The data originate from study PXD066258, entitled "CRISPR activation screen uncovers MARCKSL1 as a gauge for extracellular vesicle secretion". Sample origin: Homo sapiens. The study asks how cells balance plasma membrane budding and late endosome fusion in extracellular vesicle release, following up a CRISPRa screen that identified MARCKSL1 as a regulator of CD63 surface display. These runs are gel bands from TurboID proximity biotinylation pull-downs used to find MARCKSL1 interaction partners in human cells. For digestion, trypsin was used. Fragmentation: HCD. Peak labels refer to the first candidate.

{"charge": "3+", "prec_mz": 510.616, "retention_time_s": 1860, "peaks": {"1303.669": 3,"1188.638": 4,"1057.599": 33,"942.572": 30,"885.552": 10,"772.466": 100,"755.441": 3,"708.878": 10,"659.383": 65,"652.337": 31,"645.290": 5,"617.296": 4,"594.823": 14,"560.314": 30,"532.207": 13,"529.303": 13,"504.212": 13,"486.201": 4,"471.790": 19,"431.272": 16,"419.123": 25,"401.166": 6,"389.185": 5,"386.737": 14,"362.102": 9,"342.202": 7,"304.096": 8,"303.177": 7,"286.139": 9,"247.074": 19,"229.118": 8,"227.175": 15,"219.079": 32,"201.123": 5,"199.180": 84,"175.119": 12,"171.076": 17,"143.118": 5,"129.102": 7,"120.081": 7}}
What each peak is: 175.119 is y1 +R; 303.177 is y2 +Q; 431.272 is y3 +K; 560.314 is y4 +E; 659.383 is y5 +V; 772.466 is y6 +I; 386.737 is y6^2; 885.552 is y7 +I; 942.572 is y8 +G; 471.790 is y8^2; 1057.599 is y9 +D; 529.303 is y9^2; 1188.638 is y10 +M; 594.823 is y10^2; 1303.669 is y11 +D; 652.337 is y11^2; 708.878 is y12^2 +L; 227.175 is b2 +LL; 342.202 is b3 +D; 645.290 is b6 +MDG; 755.441 is y6-17; 199.180 is a2; 617.296 is a6; 201.123 is internal LD-28; 219.079 is internal DM-28; 229.118 is internal LD; 247.074 is internal DM; 286.139 is internal DGI; 304.096 is internal MDG; 362.102 is internal DMD; 419.123 is internal DMDG
Putative peptide: LLDMDGIIVEKQR
Est. probability: 0.99
Modified residues: none
Formula: C66H116N18O21S
Calculated monoisotopic mass: 1528.8283 Da
Matched intensity: 89%
Bond coverage: 12 of 12
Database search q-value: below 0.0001
Protein: Eukaryotic translation initiation factor 3 subunit A (EIF3A, Q14152)
Location: 341-353
Species: Homo sapiens
Precursor neutral mass: 1528.826 Da